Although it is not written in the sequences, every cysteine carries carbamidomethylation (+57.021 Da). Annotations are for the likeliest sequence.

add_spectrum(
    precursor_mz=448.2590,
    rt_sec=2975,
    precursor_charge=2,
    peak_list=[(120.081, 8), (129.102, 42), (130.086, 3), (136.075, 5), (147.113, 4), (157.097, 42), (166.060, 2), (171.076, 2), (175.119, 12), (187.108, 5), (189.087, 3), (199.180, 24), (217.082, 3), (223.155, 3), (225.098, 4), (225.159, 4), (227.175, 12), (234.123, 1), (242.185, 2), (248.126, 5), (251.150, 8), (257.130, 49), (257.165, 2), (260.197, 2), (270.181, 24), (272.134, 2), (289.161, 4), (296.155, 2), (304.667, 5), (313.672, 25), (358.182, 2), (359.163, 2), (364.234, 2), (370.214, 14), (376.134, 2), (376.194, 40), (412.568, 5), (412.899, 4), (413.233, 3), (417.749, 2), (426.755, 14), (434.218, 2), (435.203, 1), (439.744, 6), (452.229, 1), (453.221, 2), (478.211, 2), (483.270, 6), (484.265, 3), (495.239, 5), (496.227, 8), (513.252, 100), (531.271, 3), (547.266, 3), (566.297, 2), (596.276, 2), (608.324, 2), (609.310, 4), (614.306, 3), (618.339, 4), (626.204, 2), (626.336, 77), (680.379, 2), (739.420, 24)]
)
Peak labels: 129.10 -> a1 | 157.10 -> b1 | 175.12 -> y1 | 199.18 -> int LL-CO | 223.16 -> int LH-CO | 225.10 -> int HS | 227.18 -> int LL | 242.19 -> a2 | 248.13 -> y4-H2O 2+ | 251.15 -> int LH | 257.13 -> y4 2+ | 270.18 -> b2 | 272.13 -> y2-NH3 | 289.16 -> y2 | 304.67 -> y5-H2O 2+ | 313.67 -> y5 2+ | 358.18 -> y3-H2O | 364.23 -> int LLH | 370.21 -> y6 2+ | 376.19 -> y3 | 439.74 -> parent-NH3 2+ | 495.24 -> y4-H2O | 496.23 -> y4-NH3 | 513.25 -> y4 | 608.32 -> y5-H2O | 609.31 -> y5-NH3 | 626.34 -> y5 | 739.42 -> y6
ID: [+43.0058]-LLLHSNR
Reliability: fairly high, 90%
Next best: n/a
Molecular formula: C38H66N14O11; Share of listed intensity explained: 82%; Taxon: Homo sapiens; Order taken from the database: none

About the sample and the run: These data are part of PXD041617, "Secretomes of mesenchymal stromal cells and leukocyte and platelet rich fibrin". The sample derives from Homo sapiens. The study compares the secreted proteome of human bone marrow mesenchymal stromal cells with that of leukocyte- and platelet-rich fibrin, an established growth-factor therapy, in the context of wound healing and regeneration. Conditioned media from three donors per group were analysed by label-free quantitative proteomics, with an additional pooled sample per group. Sample details: material: L-PRF conditioned medium; extract: conditioned medium, 3 kDa ultrafiltration. Proteins were subjected to digestion with trypsin. Fragment spectra were generated by HCD and measured on LTQ Orbitrap Elite.